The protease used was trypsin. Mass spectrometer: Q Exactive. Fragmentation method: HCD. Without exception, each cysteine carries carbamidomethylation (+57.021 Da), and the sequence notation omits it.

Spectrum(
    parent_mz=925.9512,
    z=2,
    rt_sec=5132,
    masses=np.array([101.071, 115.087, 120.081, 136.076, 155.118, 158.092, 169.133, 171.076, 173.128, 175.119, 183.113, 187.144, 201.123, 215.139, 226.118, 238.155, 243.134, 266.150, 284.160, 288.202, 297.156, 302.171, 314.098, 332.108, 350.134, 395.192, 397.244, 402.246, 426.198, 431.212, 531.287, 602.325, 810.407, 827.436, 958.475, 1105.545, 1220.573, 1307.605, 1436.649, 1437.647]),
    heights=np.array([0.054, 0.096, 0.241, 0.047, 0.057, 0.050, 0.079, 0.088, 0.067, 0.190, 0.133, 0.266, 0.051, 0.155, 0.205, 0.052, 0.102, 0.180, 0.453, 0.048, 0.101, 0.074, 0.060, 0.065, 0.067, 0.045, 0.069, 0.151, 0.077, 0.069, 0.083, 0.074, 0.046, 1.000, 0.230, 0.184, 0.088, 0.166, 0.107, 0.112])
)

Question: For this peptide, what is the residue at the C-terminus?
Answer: Arginine [R].

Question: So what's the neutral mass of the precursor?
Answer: 1849.888 Da, obtained as 2 × (m/z − 1.00728).

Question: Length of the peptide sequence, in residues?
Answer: 16 residues long.

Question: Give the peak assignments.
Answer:
ion	m/z
imm(Q)	101.071
imm(F)	120.081
y1-NH3	158.092
a2	173.128
y1	175.119
b2-H2O	183.113
internal TI-CO	187.144
b2	201.123
internal TI	215.139
internal PQ	226.118
internal IE	243.134
b3-H2O	284.160
y2	288.202
internal PQA	297.156
b3	302.171
internal ESD-H2O	314.098
internal ESD	332.108
internal SDF	350.134
b4-H2O	397.244
y3	402.246
internal PQAE	426.198
internal STIE	431.212
y4	531.287
y5	602.325
y7-NH3	810.407
y7	827.436
y8	958.475
y9	1105.545
y10	1220.573
y11	1307.605
y12	1436.649
y12 13C	1437.647

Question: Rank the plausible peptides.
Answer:
1. ISTIESDFMPQAENLR | 99%